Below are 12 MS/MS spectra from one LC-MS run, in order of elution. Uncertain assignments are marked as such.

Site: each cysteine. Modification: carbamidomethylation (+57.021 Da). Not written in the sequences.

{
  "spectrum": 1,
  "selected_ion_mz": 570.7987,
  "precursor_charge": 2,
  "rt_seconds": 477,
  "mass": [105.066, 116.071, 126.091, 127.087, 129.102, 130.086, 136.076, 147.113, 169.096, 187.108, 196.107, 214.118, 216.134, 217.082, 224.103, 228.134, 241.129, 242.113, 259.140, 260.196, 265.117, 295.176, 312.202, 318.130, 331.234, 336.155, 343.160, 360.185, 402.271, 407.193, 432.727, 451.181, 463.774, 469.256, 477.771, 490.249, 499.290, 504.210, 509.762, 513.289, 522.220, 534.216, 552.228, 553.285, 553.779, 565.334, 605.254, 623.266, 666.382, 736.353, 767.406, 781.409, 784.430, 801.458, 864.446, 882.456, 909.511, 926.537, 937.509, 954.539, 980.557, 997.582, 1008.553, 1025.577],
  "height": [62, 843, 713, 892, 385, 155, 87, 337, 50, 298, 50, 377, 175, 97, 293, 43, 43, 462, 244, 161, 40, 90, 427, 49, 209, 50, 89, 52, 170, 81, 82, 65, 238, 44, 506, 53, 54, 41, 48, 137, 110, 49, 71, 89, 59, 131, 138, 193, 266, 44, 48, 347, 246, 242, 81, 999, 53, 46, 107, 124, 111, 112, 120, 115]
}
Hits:
  SK(+42.01)TDTYAAIK selected as M+1 [probable, 90%]
Matched intensity: 36%
Organism: Streptomyces coelicolor
Fragment assignments: y1 at 147.113, y2 at 260.196, y3 at 331.234, y4 at 402.271, y5 at 565.334, y6 at 666.382, y7 at 781.409, y8 at 882.456, y1-H2O at 129.102, y1-NH3 at 130.086, y8-H2O at 864.446, y8-H2O(2+) at 432.727, internal-TDT at 318.130, internal-TYA at 336.155, internal-TYAA at 407.193, internal-DTYA at 451.181, imm(K(ac)-NH3) at 126.091, imm(Y) at 136.076

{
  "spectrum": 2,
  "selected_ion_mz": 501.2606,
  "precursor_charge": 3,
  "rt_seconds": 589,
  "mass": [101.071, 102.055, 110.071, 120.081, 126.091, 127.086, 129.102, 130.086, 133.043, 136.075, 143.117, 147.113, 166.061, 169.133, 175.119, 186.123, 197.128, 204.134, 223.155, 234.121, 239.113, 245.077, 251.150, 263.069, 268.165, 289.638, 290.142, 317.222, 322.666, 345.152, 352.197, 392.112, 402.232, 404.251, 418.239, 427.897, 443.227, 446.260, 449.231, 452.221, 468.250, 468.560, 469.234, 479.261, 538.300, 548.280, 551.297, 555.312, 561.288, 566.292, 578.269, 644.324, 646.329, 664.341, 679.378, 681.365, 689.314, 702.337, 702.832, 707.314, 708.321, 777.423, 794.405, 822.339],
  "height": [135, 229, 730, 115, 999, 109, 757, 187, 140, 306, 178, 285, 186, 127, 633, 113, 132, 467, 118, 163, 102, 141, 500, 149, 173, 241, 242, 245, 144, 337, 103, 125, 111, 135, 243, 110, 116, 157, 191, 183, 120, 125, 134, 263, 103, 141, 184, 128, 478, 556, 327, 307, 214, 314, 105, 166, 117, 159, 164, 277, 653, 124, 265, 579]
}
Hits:
  LHTK(+42.01)TGLM(+15.99)DELGK selected as M+1 [probable, 90%]
Matched intensity: 44%
Organism: Streptomyces coelicolor
Fragment assignments: y1 at 147.113, y2 at 204.134, y4 at 446.260, y5 at 561.288, y6 at 708.321, b2 at 251.150, b3 at 352.197, y1-H2O at 129.102, y1-NH3 at 130.086, y2-H2O at 186.123, y6-CH4SO at 644.324, y10-H2O(2+) at 566.292, a2 at 223.155, internal-M(+15.99)DE at 392.112, imm(E) at 102.055, imm(H) at 110.071, imm(K(ac)-NH3) at 126.091, imm(K(ac)) at 143.117

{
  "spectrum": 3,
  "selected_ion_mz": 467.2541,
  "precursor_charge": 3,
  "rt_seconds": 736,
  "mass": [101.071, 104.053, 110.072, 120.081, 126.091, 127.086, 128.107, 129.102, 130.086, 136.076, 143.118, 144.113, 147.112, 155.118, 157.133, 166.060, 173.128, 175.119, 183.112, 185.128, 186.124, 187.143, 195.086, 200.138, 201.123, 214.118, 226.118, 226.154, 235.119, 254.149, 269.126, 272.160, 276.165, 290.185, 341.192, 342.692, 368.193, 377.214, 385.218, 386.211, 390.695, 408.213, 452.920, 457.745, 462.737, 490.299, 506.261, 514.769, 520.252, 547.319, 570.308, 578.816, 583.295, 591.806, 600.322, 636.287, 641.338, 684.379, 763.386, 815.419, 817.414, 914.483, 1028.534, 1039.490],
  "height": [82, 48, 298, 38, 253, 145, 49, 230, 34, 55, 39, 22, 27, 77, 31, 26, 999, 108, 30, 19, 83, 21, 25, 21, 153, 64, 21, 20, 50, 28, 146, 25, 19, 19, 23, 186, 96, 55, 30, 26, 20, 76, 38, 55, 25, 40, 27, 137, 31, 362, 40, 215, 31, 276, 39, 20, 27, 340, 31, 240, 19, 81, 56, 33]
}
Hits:
  TVK(+42.01)NVMHGLTTR selected as M+1 [probable, 90%]
Matched intensity: 64%
Organism: Streptomyces coelicolor
Fragment assignments: y1 at 175.119, y2 at 276.165, y3 at 377.214, y4 at 490.299, y5 at 547.319, y6 at 684.379, y6(2+) at 342.692, y7 at 815.419, y7(2+) at 408.213, y8 at 914.483, y8(2+) at 457.745, y9 at 1028.534, y9(2+) at 514.769, b2 at 201.123, y9-NH3(2+) at 506.261, b2-H2O at 183.112, a2 at 173.128, internal-NV-CO at 186.124, internal-HG at 195.086, internal-NV at 214.118, internal-GLT-H2O at 254.149, internal-GLT at 272.160, imm(M) at 104.053, imm(H) at 110.072, imm(K(ac)-NH3) at 126.091, imm(K(ac)) at 143.118

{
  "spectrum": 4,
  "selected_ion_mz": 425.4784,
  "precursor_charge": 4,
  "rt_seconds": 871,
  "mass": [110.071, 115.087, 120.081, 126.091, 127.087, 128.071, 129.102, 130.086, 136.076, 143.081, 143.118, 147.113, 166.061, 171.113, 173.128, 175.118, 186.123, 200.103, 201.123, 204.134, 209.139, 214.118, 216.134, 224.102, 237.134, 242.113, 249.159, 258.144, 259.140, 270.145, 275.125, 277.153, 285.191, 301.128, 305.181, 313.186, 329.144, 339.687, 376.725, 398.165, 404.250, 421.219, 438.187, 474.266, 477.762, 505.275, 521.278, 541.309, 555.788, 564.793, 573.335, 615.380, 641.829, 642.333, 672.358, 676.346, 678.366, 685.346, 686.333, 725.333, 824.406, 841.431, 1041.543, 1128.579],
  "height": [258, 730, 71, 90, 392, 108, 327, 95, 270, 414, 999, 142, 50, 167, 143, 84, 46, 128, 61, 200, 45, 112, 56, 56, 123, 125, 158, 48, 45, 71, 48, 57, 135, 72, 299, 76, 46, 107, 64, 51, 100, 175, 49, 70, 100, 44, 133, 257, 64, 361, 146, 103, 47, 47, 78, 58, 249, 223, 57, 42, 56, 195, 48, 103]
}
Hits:
  AAGISK(+42.01)SSIYHHVTGK selected as M+1 [probable, 90%]
Matched intensity: 74%
Organism: Streptomyces coelicolor
Fragment assignments: y1 at 147.113, y2 at 204.134, y3 at 305.181, y4 at 404.250, y5 at 541.309, y6 at 678.366, y6(2+) at 339.687, y7 at 841.431, y7(2+) at 421.219, y8(2+) at 477.762, y9 at 1041.543, y9(2+) at 521.278, y10 at 1128.579, y10(2+) at 564.793, b2 at 143.081, b3 at 200.103, b4 at 313.186, y1-H2O at 129.102, y1-NH3 at 130.086, y2-H2O at 186.123, y7-NH3 at 824.406, y10-H2O(2+) at 555.788, b6-NH3(2+) at 277.153, a2 at 115.087, a4 at 285.191, internal-GI at 171.113, internal-IS-CO at 173.128, internal-IS at 201.123, internal-HV-CO at 209.139, internal-HV at 237.134, internal-SK(+42.01) at 258.144, internal-HH at 275.125, internal-YH at 301.128, internal-YHH at 438.187, imm(H) at 110.071, imm(K(ac)-NH3) at 126.091, imm(Y) at 136.076, imm(K(ac)) at 143.118

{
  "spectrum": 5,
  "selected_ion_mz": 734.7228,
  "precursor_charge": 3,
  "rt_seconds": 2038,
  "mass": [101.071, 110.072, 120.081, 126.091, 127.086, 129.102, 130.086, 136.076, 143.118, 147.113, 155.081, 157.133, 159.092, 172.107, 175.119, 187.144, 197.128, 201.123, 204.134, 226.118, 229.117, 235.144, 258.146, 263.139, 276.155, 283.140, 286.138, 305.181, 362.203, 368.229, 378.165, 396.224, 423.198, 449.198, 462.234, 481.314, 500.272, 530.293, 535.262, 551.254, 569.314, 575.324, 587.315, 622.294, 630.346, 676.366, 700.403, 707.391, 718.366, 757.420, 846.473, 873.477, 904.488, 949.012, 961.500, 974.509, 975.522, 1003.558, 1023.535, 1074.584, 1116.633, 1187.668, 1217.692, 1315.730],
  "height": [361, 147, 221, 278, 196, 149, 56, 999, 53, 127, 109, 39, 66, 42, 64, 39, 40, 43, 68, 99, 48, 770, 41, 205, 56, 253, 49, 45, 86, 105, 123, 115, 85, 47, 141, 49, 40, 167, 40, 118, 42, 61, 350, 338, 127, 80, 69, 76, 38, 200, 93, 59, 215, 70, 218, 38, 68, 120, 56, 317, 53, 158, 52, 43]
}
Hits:
  YVDAIDK(+43.01)HTIVFGIGPAGTGK [probable, 90%]
Precursor mass error: -0.7 ppm
Matched intensity: 61%
Organism: Streptomyces coelicolor
Fragment assignments: y1 at 147.113, y2 at 204.134, y3 at 305.181, y4 at 362.203, y6 at 530.293, y7 at 587.315, y8 at 700.403, y9 at 757.420, y10 at 904.488, y11 at 1003.558, y12 at 1116.633, y13 at 1217.692, b2 at 263.139, b3 at 378.165, b4 at 449.198, y1-H2O at 129.102, y1-NH3 at 130.086, y19-H2O(2+) at 961.500, a2 at 235.144, internal-GP-CO at 127.086, internal-GP at 155.081, internal-ID-CO at 201.123, internal-GPA at 226.118, internal-ID at 229.117, internal-GPAG at 283.140, internal-VDA at 286.138, imm(H) at 110.072, imm(F) at 120.081, imm(Y) at 136.076

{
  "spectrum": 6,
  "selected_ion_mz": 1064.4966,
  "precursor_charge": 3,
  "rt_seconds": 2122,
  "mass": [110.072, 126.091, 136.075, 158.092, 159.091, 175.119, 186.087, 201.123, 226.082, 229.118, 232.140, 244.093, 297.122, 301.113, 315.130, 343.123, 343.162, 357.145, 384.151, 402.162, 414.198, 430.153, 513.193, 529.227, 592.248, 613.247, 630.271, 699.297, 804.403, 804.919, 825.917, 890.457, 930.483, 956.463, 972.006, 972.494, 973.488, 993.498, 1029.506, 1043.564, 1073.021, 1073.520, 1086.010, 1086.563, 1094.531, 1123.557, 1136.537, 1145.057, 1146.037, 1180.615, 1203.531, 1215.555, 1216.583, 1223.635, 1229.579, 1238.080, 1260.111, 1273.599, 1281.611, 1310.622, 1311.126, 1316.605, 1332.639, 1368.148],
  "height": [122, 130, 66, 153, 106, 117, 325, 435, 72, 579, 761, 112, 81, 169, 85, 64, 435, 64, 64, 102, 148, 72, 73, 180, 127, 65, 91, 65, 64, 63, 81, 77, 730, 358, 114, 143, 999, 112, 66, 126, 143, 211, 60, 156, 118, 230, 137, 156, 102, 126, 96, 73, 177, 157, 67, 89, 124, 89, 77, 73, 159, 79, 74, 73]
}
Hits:
  VENADTSWTSDYTAGQEIHIPLK(+43.01)NMDGR [uncertain, 40%]
Fragment assignments: y1 at 175.119, y2 at 232.140, y5 at 592.248, y8 at 973.488, y9 at 1086.563, y10 at 1223.635, y14(2+) at 825.917, y17(2+) at 993.498, y19(2+) at 1094.531, y20(2+) at 1145.057, y21(2+) at 1238.080, y22(2+) at 1281.611, b2 at 229.118, b3 at 343.162, b4 at 414.198, b5 at 529.227, b6 at 630.271, y1-NH3 at 158.092, y8-NH3 at 956.463, y19-NH3(2+) at 1086.010, y20-NH3(2+) at 1136.537, y21-NH3(2+) at 1229.579, b6-NH3 at 613.247, b7-H2O at 699.297, a2 at 201.123, internal-NA at 186.087, internal-EN-H2O at 226.082, internal-EN at 244.093, internal-ENA-H2O at 297.122, internal-NAD at 301.113, internal-ENA at 315.130, internal-NADT at 402.162, imm(H) at 110.072, imm(Y) at 136.075, imm(W) at 159.091

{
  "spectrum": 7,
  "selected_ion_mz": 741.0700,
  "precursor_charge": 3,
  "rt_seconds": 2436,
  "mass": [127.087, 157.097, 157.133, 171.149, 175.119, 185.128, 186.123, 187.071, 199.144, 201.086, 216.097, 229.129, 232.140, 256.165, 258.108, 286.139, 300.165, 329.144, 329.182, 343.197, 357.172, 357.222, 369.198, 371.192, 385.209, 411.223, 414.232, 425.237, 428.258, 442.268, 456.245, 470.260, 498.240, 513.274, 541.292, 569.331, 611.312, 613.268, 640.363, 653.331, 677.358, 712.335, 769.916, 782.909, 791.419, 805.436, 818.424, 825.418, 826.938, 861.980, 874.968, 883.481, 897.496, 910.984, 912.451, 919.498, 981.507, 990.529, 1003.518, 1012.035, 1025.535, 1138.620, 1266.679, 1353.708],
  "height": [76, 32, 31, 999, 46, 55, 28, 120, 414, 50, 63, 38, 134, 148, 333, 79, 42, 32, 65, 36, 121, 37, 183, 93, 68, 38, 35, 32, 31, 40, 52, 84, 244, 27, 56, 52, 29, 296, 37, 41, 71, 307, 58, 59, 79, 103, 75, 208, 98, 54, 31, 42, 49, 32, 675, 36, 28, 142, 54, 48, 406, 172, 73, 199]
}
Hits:
  VVGEALAGK(+43.01)SQLLSLVDEHGR [probable, 90%]
Precursor mass error: +0.9 ppm
Matched intensity: 84%
Organism: Streptomyces coelicolor
Fragment assignments: y1 at 175.119, y2 at 232.140, y3 at 369.198, y4 at 498.240, y5 at 613.268, y6 at 712.335, y7 at 825.418, y8 at 912.451, y9 at 1025.535, y9(2+) at 513.274, y10 at 1138.620, y11 at 1266.679, y12 at 1353.708, y12(2+) at 677.358, y14(2+) at 791.419, y15(2+) at 826.938, y16(2+) at 883.481, y19(2+) at 1012.035, b2 at 199.144, b3 at 256.165, b4 at 385.209, b5 at 456.245, b6 at 569.331, b7 at 640.363, y14-NH3(2+) at 782.909, y15-NH3(2+) at 818.424, y16-NH3(2+) at 874.968, y19-NH3(2+) at 1003.518, a2 at 171.149, internal-VG at 157.097, internal-AL-CO at 157.133, internal-AL at 185.128, internal-GE at 187.071, internal-EA at 201.086, internal-SQ at 216.097, internal-GK(+43.01) at 229.129, internal-GEA at 258.108, internal-VGE at 286.139, internal-AGK(+43.01) at 300.165, internal-SQL at 329.182, internal-GEAL at 371.192, internal-SQLL at 442.268

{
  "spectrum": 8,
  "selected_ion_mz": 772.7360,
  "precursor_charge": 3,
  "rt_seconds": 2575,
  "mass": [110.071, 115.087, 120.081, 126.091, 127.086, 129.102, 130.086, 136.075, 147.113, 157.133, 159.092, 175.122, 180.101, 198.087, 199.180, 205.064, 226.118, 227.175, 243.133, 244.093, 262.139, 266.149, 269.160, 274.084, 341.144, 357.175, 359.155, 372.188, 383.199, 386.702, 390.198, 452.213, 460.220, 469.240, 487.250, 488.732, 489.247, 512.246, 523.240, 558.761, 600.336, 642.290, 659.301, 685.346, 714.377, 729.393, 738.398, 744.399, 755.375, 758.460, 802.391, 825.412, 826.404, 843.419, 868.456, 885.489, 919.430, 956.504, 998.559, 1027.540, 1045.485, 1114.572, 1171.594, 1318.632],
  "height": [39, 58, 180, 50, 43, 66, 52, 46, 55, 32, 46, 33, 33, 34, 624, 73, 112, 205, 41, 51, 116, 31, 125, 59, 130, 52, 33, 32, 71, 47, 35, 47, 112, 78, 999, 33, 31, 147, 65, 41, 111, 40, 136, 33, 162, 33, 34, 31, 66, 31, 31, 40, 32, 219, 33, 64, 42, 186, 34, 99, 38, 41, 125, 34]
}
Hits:
  LIPK(+43.01)NEFLM(+15.99)GSALENLPQDK [probable, 90%]
Precursor mass error: +1.3 ppm
Matched intensity: 74%
Organism: Streptomyces coelicolor
Fragment assignments: y1 at 147.113, y2 at 262.139, y3 at 390.198, y4 at 487.250, y5 at 600.336, y6 at 714.377, y7 at 843.419, y8 at 956.504, y9 at 1027.540, y10 at 1114.572, y11 at 1171.594, y12 at 1318.632, b2 at 227.175, b7 at 885.489, b8 at 998.559, y1-H2O at 129.102, y1-NH3 at 130.086, y3-H2O at 372.188, y4-H2O at 469.240, y7-H2O at 825.412, b7-NH3 at 868.456, a2 at 199.180, internal-M(+15.99)G at 205.064, internal-PQ at 226.118, internal-LE at 243.133, internal-NE at 244.093, internal-PK(+43.01) at 269.160, internal-PQD at 341.144, internal-LEN at 357.175, internal-PK(+43.01)NE at 512.246, imm(F) at 120.081

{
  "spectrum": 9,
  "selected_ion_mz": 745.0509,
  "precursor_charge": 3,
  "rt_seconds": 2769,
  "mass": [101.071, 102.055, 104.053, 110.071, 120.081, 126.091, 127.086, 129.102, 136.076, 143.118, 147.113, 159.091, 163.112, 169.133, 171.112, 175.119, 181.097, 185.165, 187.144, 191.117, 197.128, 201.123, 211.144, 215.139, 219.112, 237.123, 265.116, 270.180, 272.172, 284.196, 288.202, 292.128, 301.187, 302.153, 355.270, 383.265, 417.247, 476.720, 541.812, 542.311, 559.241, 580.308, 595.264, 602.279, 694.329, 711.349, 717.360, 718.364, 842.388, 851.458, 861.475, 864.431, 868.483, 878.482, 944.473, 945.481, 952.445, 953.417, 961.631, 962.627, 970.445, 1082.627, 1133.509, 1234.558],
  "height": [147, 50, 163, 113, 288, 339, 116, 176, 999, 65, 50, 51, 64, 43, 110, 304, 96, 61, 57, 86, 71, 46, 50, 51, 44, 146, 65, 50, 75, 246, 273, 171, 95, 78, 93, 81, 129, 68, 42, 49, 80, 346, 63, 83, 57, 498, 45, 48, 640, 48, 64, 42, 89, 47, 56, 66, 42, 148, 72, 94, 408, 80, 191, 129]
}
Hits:
  IGLVSK(+42.01)SGTLTYQMMYELR selected as M+1 [secure, 99%]
Matched intensity: 72%
Organism: Streptomyces coelicolor
Fragment assignments: y1 at 175.119, y2 at 288.202, y3 at 417.247, y4 at 580.308, y5 at 711.349, y6 at 842.388, y7 at 970.445, y8 at 1133.509, y9 at 1234.558, b2 at 171.112, b3 at 284.196, b4 at 383.265, y7-H2O at 952.445, y7-NH3 at 953.417, y7-H2O(2+) at 476.720, b9-NH3 at 868.483, b11-NH3(2+) at 541.812, a2 at 143.118, a4 at 355.270, internal-TL-CO at 187.144, internal-TL-H2O at 197.128, internal-TL at 215.139, internal-TY-CO at 237.123, internal-TY at 265.116, internal-GLV at 270.180, internal-YQ at 292.128, imm(Q) at 101.071, imm(E) at 102.055, imm(M) at 104.053, imm(K(ac)-NH3) at 126.091, imm(Y) at 136.076, b11-NH3(2+) M+1 at 542.311

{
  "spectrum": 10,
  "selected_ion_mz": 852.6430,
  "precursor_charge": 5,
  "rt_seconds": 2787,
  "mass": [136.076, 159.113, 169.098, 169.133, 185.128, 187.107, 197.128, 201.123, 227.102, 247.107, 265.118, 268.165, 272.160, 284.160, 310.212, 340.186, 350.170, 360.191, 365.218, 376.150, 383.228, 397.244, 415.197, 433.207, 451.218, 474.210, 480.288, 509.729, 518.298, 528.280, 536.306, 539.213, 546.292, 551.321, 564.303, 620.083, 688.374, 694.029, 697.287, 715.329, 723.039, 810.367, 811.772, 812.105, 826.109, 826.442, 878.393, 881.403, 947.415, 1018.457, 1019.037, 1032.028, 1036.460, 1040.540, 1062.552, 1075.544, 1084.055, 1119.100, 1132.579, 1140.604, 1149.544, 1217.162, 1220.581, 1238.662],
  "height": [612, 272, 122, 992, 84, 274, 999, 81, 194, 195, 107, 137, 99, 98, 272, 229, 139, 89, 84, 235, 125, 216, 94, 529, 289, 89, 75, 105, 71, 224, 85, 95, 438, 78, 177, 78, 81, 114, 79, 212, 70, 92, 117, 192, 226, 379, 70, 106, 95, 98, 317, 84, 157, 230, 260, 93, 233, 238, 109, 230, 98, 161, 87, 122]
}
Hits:
  SVYTLPELPYDYSALAPVISPEIIELHHDK(+43.01)HHAAYVK [outside chance, 25%]
Fragment assignments: y4 at 480.288, y5 at 551.321, y6 at 688.374, y17(2+) at 1040.540, y17(3+) at 694.029, y18(2+) at 1084.055, y18(3+) at 723.039, y19(2+) at 1140.604, y21(2+) at 1238.662, y21(3+) at 826.109, b2 at 187.107, b3 at 350.170, b4 at 451.218, b5 at 564.303, y17-NH3(2+) at 1032.028, y18-NH3(2+) at 1075.544, b2-H2O at 169.098, b4-H2O at 433.207, b5-H2O at 546.292, a2 at 159.113, a5 at 536.306, internal-APV at 268.165, internal-SAL at 272.160, internal-PVI at 310.212, internal-LPE at 340.186, internal-PYD at 376.150, internal-PVIS at 397.244, internal-PYDY at 539.213, internal-PYDYSA at 697.287, internal-PELPYD at 715.329, imm(Y) at 136.076, y21(3+) M+1 at 826.442

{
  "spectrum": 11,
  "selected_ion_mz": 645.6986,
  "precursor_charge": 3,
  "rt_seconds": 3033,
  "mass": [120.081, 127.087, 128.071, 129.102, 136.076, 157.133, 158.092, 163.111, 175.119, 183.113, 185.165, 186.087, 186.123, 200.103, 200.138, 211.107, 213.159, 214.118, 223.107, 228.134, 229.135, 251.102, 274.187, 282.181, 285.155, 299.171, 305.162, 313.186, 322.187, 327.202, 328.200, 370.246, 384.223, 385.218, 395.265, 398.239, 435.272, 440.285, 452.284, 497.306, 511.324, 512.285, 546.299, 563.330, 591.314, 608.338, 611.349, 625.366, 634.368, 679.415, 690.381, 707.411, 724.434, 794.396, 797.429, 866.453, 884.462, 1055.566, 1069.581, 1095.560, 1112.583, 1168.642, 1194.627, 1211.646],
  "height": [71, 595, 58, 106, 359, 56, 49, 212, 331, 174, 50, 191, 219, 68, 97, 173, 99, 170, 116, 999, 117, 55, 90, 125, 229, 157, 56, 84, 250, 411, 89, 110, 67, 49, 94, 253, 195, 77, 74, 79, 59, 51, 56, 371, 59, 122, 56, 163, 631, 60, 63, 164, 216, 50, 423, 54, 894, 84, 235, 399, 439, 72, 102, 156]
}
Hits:
  LNVLANVVGK(+43.01)SYAQIFR [probable, 90%]
Precursor mass error: +0.1 ppm
Matched intensity: 79%
Organism: Streptomyces coelicolor
Fragment assignments: y1 at 175.119, y2 at 322.187, y3 at 435.272, y4 at 563.330, y5 at 634.368, y6 at 797.429, y7 at 884.462, y8 at 1055.566, y9 at 1112.583, y10 at 1211.646, b2 at 228.134, b3 at 327.202, b4 at 440.285, b5 at 511.324, b6 at 625.366, b7 at 724.434, y1-NH3 at 158.092, y2-NH3 at 305.162, y4-NH3 at 546.299, y7-H2O at 866.453, y9-NH3 at 1095.560, y10-NH3 at 1194.627, b2-NH3 at 211.107, b6-NH3 at 608.338, b7-NH3 at 707.411, a2 at 200.138, internal-VL-CO at 185.165, internal-AN at 186.087, internal-NV-CO at 186.123, internal-AQ at 200.103, internal-VL at 213.159, internal-NV at 214.118, internal-SY-CO at 223.107, internal-SY at 251.102, internal-ANV at 285.155, internal-LAN at 299.171, internal-NVV at 313.186, internal-VGK(+43.01) at 328.200, internal-ANVV at 384.223, internal-NVLA at 398.239, imm(F) at 120.081, imm(Y) at 136.076, b2 M+1 at 229.135

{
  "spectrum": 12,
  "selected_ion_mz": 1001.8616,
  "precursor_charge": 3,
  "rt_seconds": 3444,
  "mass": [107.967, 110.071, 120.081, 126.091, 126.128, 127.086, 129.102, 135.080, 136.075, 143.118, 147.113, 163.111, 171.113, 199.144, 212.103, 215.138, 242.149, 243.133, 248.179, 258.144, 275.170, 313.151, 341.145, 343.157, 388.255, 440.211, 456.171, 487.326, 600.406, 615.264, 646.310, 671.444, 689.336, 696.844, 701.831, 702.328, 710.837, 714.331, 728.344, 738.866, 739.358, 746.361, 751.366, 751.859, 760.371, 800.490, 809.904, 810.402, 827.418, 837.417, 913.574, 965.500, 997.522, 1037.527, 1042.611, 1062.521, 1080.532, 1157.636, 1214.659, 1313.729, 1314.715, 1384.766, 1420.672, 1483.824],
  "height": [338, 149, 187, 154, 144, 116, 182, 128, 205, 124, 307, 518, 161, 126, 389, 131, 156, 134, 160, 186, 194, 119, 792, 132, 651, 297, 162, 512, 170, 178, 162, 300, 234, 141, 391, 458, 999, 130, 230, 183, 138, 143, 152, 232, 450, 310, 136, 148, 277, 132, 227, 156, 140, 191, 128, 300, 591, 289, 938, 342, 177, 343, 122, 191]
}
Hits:
  ELSIK(+42.01)HDVDPN(+0.98)EVVAVGDEIEALVLQK selected as M+1 [probable, 90%]
Matched intensity: 60%
Organism: Streptomyces coelicolor
Fragment assignments: y1 at 147.113, y2 at 275.170, y3 at 388.255, y4 at 487.326, y5 at 600.406, y6 at 671.444, y7 at 800.490, y8 at 913.574, y9 at 1042.611, y10 at 1157.636, y11 at 1214.659, y12 at 1313.729, y13 at 1384.766, y14 at 1483.824, b2 at 243.133, b11(2+) at 646.310, b12 at 1420.672, b12(2+) at 710.837, b13(2+) at 760.371, b14(2+) at 809.904, y1-H2O at 129.102, y2-NH3 at 258.144, b9-NH3 at 1062.521, b12-H2O(2+) at 701.831, b12-NH3(2+) at 702.328, b13-H2O(2+) at 751.366, b13-NH3(2+) at 751.859, a2 at 215.138, internal-VA at 171.113, internal-VV at 199.144, internal-LQ at 242.149, imm(H) at 110.071, imm(K(ac)-NH3) at 126.091, imm(K(ac)) at 143.118, b14(2+) M+1 at 810.402

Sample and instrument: The sample was sourced from Streptomyces coelicolor. Conditions of this sample: strain: M145; material: mycelium cells; medium: TSB with 50 mM glucose; time: log phase, 2 days. Proteolysis was carried out with trypsin. Precursors were fragmented using HCD; instrument: Q Exactive HF-X.